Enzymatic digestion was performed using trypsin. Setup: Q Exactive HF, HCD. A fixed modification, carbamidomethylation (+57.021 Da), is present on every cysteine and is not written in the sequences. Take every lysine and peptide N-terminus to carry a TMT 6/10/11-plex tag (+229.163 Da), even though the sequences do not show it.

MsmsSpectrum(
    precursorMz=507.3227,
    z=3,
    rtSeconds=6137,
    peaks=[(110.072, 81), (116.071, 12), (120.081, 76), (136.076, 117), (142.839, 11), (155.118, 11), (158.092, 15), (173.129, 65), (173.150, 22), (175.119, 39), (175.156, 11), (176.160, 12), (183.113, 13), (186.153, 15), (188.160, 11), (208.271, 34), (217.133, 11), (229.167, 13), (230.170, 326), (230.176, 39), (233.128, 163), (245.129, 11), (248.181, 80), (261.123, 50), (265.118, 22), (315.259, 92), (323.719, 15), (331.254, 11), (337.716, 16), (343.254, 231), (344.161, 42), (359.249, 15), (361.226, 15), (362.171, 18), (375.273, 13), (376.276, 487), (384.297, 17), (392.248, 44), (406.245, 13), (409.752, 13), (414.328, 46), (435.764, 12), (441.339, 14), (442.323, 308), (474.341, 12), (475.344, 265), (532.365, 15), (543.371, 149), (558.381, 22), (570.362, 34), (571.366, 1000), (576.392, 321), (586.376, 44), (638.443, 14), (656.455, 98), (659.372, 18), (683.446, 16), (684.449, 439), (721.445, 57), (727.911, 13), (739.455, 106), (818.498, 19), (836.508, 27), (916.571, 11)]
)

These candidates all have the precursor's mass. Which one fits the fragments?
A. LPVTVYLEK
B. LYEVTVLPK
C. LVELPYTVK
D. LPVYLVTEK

C, sequence LVELPYTVK. How many b and y ions match? 2 for A, 2 for B, 9 for C and 2 for D.

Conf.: 99%
Peaks accounted for: immonium Y 136.076 | whole tag 230.170 | PY-CO internal 233.128 | PY internal 261.123 | YT internal 265.118 | a1 315.259 | b1 343.254 | PYT-H2O internal 344.161 | y1-NH3 359.249 | y4-H2O++ 361.226 | PYT internal 362.171 | y1 376.276 | y5-H2O++ 409.752 | a2 414.328 | b2 442.323 | y2 475.344 | a3 543.371 | y3-H2O 558.381 | b3 571.366 | y3 576.392 | a4 656.455 | b4 684.449 | y4-H2O 721.445 | y4 739.455 | y5-H2O 818.498 | y5 836.508